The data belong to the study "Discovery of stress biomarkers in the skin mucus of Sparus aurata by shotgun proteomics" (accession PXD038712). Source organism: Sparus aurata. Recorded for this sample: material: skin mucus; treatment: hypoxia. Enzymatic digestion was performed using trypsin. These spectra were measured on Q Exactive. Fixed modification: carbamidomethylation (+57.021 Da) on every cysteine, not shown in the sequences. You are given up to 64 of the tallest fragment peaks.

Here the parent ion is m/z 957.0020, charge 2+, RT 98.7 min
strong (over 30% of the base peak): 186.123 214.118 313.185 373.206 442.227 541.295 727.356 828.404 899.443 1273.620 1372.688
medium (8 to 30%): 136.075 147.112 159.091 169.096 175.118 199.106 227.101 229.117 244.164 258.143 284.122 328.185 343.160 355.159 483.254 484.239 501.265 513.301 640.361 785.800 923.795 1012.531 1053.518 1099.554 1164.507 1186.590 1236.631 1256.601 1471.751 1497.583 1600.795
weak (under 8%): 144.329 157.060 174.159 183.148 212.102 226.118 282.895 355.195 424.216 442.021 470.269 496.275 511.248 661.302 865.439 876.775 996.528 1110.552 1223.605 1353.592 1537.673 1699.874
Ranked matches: {"NVVEVVSSSLATPEQPEK": "very likely, 90%"}
Precursor error: +5.5 ppm
Matched intensity: 77%
Bonds covered: 14 of 17
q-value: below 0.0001
Source protein: Ubiquitin carboxyl-terminal hydrolase (USP10, A0A671XR58)
Protein positions: 428-445
Taxon: Sparus aurata
Residues the ladder does not order: N1-V2, P13-E14, P16-E17
Identified fragments: y1 at 147.112 | y3 at 373.206 | y4 at 501.265 | y6 at 727.356 | y7 at 828.404 | y8 at 899.443 | y9 at 1012.531 | y10 at 1099.554 | y11 at 1186.590 | y12 at 1273.620 | y13 at 1372.688 | y14 at 1471.751 | y15 at 1600.795 | y16 at 1699.874 | b2 at 214.118 | b3 at 313.185 | b4 at 442.227 | b5 at 541.295 | b6 at 640.361 | y2-H2O at 258.143 | y3-H2O at 355.195 | y4-H2O at 483.254 | y4-NH3 at 484.239 | y12-NH3 at 1256.601 | b4-H2O at 424.216 | b10-H2O at 996.528 | a2 at 186.123 | a5 at 513.301 | int TP at 199.106 | int QP at 226.118 | int PE at 227.101 | int VE at 229.117 | int VVE at 328.185 | int PEQ at 355.159